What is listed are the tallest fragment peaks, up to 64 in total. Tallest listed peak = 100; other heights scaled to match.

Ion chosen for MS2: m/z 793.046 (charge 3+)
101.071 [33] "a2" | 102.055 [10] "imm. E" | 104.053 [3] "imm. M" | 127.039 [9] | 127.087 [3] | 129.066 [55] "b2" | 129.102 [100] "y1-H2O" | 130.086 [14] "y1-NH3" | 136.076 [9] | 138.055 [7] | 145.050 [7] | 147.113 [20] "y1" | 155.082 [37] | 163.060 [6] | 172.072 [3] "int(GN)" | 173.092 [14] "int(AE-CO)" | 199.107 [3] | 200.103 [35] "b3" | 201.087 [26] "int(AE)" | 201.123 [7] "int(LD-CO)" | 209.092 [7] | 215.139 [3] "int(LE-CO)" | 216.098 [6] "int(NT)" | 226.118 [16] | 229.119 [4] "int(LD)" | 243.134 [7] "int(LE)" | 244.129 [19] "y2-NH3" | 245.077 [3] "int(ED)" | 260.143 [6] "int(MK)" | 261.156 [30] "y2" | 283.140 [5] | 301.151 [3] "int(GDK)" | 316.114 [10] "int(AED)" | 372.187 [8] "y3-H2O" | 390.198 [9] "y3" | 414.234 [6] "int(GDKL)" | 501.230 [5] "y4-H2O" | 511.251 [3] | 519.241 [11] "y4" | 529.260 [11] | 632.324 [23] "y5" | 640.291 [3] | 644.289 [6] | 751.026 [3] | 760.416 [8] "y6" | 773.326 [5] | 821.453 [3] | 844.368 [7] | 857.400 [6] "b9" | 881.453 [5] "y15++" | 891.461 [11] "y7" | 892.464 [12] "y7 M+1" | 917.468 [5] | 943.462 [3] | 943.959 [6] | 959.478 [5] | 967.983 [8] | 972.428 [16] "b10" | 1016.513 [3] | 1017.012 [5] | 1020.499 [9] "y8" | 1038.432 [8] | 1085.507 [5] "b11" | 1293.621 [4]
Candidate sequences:
1. GAAEDGDKLDIGNTEMKLEENK (99%)
Monoisotopic mass: 2376.1115 Da | Intensity explained: 74% | Backbone bonds with an ion: 14 of 21 | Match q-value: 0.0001 | Organism: Mus musculus | Order not shown by the fragments: G1-A2, E4-D7, K8-L9, G12-T14

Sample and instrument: Sample: Mus musculus. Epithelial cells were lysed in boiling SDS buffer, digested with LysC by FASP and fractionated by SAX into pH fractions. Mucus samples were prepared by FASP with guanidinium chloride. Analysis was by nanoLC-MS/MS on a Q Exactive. The sample: fraction: SAX fraction pH 3. Method used for fragmentation: HCD.